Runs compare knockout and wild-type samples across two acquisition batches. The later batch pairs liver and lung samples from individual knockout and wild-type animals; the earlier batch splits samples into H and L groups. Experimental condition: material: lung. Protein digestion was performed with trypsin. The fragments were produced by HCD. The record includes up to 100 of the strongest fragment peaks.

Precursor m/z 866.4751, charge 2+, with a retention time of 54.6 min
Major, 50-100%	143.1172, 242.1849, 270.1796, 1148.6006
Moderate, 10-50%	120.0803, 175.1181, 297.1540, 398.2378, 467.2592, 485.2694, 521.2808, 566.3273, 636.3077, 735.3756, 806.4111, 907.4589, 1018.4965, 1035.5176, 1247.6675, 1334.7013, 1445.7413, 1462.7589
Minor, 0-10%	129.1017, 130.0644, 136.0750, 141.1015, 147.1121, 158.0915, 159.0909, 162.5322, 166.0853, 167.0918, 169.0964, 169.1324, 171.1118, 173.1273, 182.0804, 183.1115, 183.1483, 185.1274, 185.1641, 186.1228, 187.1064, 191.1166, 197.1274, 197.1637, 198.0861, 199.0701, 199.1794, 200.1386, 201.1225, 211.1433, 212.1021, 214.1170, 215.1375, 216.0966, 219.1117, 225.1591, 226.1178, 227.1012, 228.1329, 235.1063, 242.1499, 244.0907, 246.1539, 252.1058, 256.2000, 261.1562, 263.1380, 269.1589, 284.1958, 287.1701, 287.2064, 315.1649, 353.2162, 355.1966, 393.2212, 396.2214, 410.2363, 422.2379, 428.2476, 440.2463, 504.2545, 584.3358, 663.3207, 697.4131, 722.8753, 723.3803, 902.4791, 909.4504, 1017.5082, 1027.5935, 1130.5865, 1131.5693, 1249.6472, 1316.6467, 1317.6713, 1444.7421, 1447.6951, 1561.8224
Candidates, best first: {"(+57.02)-IVQSVIQTAVDQFAR": "85%", "something else": "15%"}
Modified residues: carbamidomethylation on the N-terminus
Elemental formula: C76H126N22O24
Precursor error: +2.4 ppm
Explained intensity: 85%
Neutral mass: 1730.936 Da
Labelled peaks: 120.0803 immonium F, 143.1172 a1, 158.0915 y1-NH3, 169.0964 SV-H2O internal, 171.1118 b1, 175.1181 y1, 187.1064 SV internal, 191.1166 FA-CO internal, 198.0861 QS-H2O internal, 200.1386 VQ-CO internal, 216.0966 QS internal, 219.1117 FA internal, 228.1329 VQ internal, 242.1499 IQ internal, 242.1849 a2, 244.0907 DQ internal, 246.1539 y2, 270.1796 b2, 297.1540 VQS-H2O internal, 315.1649 VQS internal, 393.2212 y3, 398.2378 b3, 428.2476 QSVI internal, 467.2592 b4-H2O, 485.2694 b4, 504.2545 y4-NH3, 521.2808 y4, 566.3273 b5-H2O, 584.3358 b5, 636.3077 y5, 722.8753 y13-H2O++, 723.3803 y13-H2O++ 13C, 735.3756 y6, 806.4111 y7, 907.4589 y8, 1017.5082 y9-H2O, 1018.4965 y9-NH3, 1035.5176 y9, 1130.5865 y10-H2O, 1131.5693 y10-NH3, 1148.6006 y10, 1247.6675 y11, 1317.6713 y12-NH3, 1334.7013 y12, 1444.7421 y13-H2O, 1445.7413 y13-NH3, 1462.7589 y13, 1561.8224 y14